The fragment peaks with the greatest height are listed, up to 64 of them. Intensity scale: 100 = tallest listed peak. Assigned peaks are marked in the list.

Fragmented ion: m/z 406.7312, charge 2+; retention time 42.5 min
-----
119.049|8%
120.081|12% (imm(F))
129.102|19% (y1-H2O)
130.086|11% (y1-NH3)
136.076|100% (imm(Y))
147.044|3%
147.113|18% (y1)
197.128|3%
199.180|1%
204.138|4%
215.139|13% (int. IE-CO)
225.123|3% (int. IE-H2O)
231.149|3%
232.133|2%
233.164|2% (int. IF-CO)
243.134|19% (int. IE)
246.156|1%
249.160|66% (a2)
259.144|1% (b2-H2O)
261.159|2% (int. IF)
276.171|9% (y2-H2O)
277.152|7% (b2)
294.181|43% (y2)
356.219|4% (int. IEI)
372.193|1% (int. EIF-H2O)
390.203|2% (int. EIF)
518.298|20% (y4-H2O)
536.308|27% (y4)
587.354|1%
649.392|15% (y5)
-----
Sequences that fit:
- YIEIFK (prob. 95%)
Formula: C41H61N7O10; Theoretical neutral mass: 811.4480 Da; Error: -0.2 ppm; Matched intensity: 94%; Bond coverage: 4 of 5; Residues the ladder does not order: E3-I4

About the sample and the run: Source organism: Homo sapiens. The proteins had been digested by trypsin. MS/MS fragmentation: HCD.